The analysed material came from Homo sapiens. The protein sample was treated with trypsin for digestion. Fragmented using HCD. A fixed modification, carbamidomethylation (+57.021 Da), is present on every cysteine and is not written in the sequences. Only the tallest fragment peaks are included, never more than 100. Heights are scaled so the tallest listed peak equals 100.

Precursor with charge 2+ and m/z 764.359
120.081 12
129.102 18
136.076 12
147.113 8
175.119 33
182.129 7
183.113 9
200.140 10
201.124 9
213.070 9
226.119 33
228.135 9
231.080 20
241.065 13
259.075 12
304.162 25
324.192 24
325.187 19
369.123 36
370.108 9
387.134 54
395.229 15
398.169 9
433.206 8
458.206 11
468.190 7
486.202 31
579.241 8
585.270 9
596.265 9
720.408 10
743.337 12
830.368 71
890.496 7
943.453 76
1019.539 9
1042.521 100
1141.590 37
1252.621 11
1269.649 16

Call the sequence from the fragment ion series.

Neutral precursor mass: 1526.703 Da, from m/z 764.359 at charge 2+.

Beginning at water plus a proton (19.018), read the y ions from the C-terminus:
y1 175.119: +156.101 = R
y2 304.162: +129.043 = E
y3 433.206: +129.044 = E
y4 596.265: +163.059 = Y
y5 743.337: +147.072 = F
y6 830.368: +87.031 = S
y7 943.453: +113.085 = L/I
y8 1042.521: +99.068 = V
y9 1141.590: +99.069 = V
From the last y ion to the whole peptide (MH+): 386.12 = residues left unassigned

In the b series, reading runs from the N-terminus and begins at a proton (1.007):
b? 387.134: +386.127 = residues left unassigned
b? 486.202: +99.068 = V
b? 585.270: +99.068 = V

That gives [386.127]VVLSFYEER; these steps do not settle the rest. Leu and Ile weigh the same, so both are written L.

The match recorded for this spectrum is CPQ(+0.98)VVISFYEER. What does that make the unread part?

Gap 386.127 -> C(+57.02)PQ(+0.98) (386.126)
The whole peptide comes to 1526.708 Da, against 1526.703 measured.

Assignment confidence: 0.99
Fragment assignments:
120.08,imm. F
136.08,imm. Y
175.12,y(1)
183.11,int IS-H2O
201.12,int IS
304.16,y(2)
369.12,b(3)-H2O
370.11,b(3)-NH3
387.13,b(3)
398.17,int SFY
433.21,y(3)
458.21,a(4)
468.19,b(4)-H2O
486.20,b(4)
579.24,y(4)-NH3
585.27,b(5)
596.27,y(4)
743.34,y(5)
830.37,y(6)
943.45,y(7)
1042.52,y(8)
1141.59,y(9)
1252.62,y(10)-H2O